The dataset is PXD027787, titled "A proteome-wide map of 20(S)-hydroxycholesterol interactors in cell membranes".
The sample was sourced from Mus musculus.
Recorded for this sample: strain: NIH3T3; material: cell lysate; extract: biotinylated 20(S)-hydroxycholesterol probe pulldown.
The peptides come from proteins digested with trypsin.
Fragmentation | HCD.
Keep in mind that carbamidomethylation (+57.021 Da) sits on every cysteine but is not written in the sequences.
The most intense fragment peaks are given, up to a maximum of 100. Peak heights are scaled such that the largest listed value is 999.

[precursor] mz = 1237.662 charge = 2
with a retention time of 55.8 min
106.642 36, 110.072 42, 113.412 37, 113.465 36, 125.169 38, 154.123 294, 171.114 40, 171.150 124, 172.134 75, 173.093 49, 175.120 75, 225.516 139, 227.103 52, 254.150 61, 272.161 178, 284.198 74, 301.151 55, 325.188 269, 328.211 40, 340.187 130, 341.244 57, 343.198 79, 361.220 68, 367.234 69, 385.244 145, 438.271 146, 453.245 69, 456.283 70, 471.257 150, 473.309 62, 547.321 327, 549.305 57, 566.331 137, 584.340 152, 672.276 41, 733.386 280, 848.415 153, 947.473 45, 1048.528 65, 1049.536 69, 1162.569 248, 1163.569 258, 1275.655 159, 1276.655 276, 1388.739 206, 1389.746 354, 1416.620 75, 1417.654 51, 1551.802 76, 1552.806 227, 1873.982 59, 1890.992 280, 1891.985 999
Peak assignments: 175.120 y1 +R; 361.220 y3 +VS; 547.321 y5 +SV; 733.386 y7 +AD; 848.415 y8 +D; 947.473 y9 +V; 1048.528 y10 +T; 1162.569 y11 +N; 1275.655 y12 +L; 1388.739 y13 +L; 1551.802 y14 +Y; 1890.992 y17 +PEL; 171.114 b2 +LG; 284.198 b3 +L; 385.244 b4 +T; 456.283 b5 +A; 584.340 b6 +Q; 367.234 b4-H2O; 438.271 b5-H2O; 566.331 b6-H2O; 254.150 internal-GLT-H2O; 272.161 internal-GLT; 301.151 internal-TAQ; 340.187 internal-PEL; 343.198 internal-GLTA; 1049.536 y10 isotope; 1163.569 y11 isotope
Shortlist: {"LGLTAQPELYLLNTVDADSVVSR": 0.99}
Formula: C109H180N28O37 | Calculated monoisotopic mass: 2473.3064 Da | Matched intensity: 50% | Bonds covered: 16 of 22 | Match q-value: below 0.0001 | Source protein: Natural resistance-associated macrophage protein 2 (Slc11a2, P49282) | Protein positions: 546-568 | Neutral mass: 2473.309 Da